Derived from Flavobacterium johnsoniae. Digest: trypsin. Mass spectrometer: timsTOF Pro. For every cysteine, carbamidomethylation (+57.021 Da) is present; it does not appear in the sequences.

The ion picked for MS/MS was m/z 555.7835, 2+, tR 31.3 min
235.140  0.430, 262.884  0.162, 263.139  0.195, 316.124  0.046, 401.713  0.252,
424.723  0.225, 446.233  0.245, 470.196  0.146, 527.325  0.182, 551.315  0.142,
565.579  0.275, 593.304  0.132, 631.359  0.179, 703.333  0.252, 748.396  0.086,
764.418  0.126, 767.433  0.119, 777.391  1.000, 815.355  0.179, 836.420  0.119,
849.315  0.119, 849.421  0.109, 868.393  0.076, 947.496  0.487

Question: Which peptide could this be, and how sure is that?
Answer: YVAPSFNANK, secure, 99%

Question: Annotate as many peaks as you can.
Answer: {"777.391": "y7", "947.496": "y9", "446.233": "y4", "263.139": "b2", "593.304": "y5"}

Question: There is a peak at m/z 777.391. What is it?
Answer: The peak at m/z 777.391 belongs to y7, i.e. the last 7 residues (PSFNANK), charge 1+.

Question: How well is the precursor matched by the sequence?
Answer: m/z calculated: 555.7826. Resulting error: +1.7 ppm.

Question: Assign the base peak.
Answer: Identity of m/z 777.391: y7 - the last 7 residues (PSFNANK), charge 1+.